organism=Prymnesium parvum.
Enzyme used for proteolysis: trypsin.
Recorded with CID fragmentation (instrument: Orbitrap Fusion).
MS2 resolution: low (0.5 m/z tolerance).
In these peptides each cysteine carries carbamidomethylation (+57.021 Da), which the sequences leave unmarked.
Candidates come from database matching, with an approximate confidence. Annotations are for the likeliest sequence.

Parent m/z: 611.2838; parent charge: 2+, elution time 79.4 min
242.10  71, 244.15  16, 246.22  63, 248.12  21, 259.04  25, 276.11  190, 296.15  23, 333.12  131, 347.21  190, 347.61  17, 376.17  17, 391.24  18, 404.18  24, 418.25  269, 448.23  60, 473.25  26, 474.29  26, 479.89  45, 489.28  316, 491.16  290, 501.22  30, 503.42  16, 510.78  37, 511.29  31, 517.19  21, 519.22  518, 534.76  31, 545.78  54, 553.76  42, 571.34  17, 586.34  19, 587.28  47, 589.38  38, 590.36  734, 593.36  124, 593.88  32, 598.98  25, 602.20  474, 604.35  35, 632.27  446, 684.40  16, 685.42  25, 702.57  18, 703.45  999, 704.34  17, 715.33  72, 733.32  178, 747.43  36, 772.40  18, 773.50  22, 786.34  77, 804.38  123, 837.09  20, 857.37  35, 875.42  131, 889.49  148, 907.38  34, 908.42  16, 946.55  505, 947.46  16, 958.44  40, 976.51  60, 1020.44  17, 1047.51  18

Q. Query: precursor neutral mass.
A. It comes to 1220.553 Da, via (m/z − 1.00728) × 2.

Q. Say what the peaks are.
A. 246.22: y2, 347.21: y3, 418.25: y4, 489.28: y5, 590.36: y6, 703.45: y7, 889.49: y8, 946.55: y9, 553.76: y10++, 276.11: b2, 333.12: b3, 519.22: b4, 632.27: b5, 733.32: b6, 804.38: b7, 875.42: b8, 976.51: b9, 1047.51: b10, 685.42: y7-H2O, 259.04: b2-NH3, 501.22: b4-H2O, 715.33: b6-H2O, 786.34: b7-H2O, 857.37: b8-H2O, 958.44: b9-H2O, 248.12: a2, 491.16: a4, 604.35: a5, 602.20: parent-H2O++, 704.34: y7 iso1, 947.46: y9 iso1

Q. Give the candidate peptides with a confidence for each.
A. DCGWLTAATAR
Assignment confidence: confident, 99%
Close rivals: none

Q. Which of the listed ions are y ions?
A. y2, y3, y4, y5, y6, y7, y8, y9 and y10.